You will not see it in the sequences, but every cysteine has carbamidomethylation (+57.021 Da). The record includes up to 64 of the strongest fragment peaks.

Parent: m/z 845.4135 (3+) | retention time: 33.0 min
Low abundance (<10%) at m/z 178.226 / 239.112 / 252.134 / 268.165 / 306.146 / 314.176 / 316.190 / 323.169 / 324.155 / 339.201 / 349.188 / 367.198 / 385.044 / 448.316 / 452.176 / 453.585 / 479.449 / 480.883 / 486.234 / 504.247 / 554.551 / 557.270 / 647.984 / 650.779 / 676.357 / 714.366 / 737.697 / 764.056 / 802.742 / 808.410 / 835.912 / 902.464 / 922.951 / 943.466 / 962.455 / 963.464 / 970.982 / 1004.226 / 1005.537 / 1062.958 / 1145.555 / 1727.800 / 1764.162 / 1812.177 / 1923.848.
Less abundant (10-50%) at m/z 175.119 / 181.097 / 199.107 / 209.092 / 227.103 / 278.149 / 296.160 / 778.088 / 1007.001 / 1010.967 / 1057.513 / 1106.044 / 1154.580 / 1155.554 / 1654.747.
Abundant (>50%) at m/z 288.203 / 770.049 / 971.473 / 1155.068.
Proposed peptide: EPPPTAPSSGWGPAGSRPESSVDLR (prob. 99%)
Monoisotopic mass: 2533.2197 Da
Error: -0.4 ppm
Explained intensity: 62%
Stretches of unproven order: E1-P2, G10-W11, G12-R17, P18-E19, S20-D23
Assignments:
175.119  y1
199.107  a2
209.092  b2-H2O
227.103  b2
288.203  y2
296.160  a3
306.146  b3-H2O
324.155  b3
367.198  int. PPTA
504.247  b5-H2O
676.357  y6
714.366  y14^2
737.697  y22^3
770.049  y23^3
835.912  y16^2
902.464  y8
922.951  y18^2
962.455  y19-H2O^2
971.473  y19^2
1007.001  y20^2
1057.513  y21^2
1106.044  y22^2
1145.555  y23-H2O^2
1154.580  y23^2

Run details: Recorded for this sample: run type: standard. Peptides were fragmented with HCD. No biological sample was used; the peptides were synthesised.